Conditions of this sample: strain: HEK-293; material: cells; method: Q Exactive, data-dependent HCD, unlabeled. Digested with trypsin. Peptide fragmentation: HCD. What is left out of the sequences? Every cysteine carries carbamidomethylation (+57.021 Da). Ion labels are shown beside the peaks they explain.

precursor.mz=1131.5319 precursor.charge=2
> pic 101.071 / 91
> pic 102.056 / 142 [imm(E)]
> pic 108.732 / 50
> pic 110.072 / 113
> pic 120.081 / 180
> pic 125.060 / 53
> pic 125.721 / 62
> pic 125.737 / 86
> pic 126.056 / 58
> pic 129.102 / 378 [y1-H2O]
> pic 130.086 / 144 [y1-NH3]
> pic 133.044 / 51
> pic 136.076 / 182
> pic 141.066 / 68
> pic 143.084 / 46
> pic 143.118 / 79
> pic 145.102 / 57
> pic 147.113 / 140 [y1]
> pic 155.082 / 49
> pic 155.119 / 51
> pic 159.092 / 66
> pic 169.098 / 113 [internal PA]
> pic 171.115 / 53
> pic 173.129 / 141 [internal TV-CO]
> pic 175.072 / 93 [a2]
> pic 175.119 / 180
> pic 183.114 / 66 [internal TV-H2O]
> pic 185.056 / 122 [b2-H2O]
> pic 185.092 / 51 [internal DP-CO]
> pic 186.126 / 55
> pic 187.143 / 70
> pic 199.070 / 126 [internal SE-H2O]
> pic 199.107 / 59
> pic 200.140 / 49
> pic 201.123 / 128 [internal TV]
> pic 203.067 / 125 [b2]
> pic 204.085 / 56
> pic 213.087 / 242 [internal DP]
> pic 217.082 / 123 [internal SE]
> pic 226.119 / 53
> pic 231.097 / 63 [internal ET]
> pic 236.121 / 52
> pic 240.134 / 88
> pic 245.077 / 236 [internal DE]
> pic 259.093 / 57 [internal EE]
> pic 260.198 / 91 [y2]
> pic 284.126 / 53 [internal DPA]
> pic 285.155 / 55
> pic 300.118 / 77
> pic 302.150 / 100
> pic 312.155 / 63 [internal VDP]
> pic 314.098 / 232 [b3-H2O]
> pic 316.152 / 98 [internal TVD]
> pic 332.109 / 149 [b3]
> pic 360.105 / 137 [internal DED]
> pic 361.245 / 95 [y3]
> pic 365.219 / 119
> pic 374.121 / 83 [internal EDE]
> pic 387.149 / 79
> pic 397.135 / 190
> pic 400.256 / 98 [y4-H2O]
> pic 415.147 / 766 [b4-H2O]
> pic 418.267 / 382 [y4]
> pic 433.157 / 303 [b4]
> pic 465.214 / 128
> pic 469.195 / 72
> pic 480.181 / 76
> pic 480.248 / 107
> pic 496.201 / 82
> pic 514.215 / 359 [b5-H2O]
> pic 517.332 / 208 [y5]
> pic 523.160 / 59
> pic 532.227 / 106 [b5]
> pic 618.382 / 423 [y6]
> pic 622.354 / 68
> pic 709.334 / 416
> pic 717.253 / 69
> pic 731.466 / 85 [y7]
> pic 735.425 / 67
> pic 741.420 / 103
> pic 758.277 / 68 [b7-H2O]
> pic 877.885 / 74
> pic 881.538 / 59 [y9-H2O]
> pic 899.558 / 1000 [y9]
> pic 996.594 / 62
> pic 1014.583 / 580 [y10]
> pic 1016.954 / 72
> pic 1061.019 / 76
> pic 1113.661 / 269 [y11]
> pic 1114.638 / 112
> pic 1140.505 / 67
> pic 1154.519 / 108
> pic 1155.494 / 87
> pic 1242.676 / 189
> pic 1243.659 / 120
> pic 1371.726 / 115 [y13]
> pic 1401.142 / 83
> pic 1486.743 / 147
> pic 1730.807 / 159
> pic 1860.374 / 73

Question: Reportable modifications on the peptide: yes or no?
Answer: No, there is none to report.

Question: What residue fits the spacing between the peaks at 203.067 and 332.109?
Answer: The spacing comes out at 129.042. That corresponds to glutamate (E), residue mass 129.043.

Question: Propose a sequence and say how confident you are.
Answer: DSETVDEDEEVDPALTVGTIK (99%)

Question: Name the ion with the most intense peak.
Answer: The peak at m/z 899.558 is the ion y9, which here means the last 9 residues (PALTVGTIK), charge 1+.

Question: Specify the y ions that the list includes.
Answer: y1, y2, y3, y4, y5, y6, y7, y9, y10, y11 and y13.

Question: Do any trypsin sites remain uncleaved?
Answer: None present.